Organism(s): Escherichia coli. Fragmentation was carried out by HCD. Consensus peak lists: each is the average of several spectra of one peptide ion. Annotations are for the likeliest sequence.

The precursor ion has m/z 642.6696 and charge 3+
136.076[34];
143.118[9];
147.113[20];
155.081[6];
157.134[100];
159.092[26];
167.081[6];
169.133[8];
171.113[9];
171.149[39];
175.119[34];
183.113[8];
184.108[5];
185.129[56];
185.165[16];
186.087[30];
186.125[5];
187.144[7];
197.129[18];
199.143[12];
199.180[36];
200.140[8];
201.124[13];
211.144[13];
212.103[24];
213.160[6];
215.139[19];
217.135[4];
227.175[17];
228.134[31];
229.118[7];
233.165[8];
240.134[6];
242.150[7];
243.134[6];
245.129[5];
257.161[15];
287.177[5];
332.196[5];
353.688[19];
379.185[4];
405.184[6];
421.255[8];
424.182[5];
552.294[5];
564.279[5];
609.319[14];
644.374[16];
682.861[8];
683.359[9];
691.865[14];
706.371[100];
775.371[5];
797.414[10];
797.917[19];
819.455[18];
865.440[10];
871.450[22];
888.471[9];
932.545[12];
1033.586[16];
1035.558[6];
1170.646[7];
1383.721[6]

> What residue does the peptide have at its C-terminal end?
Arginine, i.e. R.

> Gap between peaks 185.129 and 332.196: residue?
Gap: 147.067 | Match: phenylalanine (F) | Residue mass: 147.068

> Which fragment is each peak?
y1+ +R = 175.119 | y3+ +FV = 421.255 | y4+ +M = 552.294 | y5+ +G = 609.319 | y6+ +P = 706.371 | y6++ = 353.688 | y7+ +L = 819.455 | y8+ +L = 932.545 | y9+ +T = 1033.586 | y10+ +H = 1170.646 | y12++ +PD = 691.865 | y14++ +PN[+0.9840] = 797.917 | y15++ +F = 871.450 | b2+ +AI = 185.129 | b3+ +F = 332.196 | y2-NH3+ = 257.161 | y12-H2O++ = 682.861 | y12-NH3++ = 683.359 | a2+ = 157.134 | internal PG = 155.081 | internal TL-CO = 187.144 | internal TL-H2O = 197.129 | internal LL-CO = 199.180 | internal LP = 211.144 | internal TL = 215.139 | internal FP-CO = 217.135 | internal LL = 227.175 | internal FP = 245.129 | internal PDHTL = 564.279

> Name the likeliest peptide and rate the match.
AIFPN[+0.9840]PDHTLLPGMFVR
Chance of being right: 0.99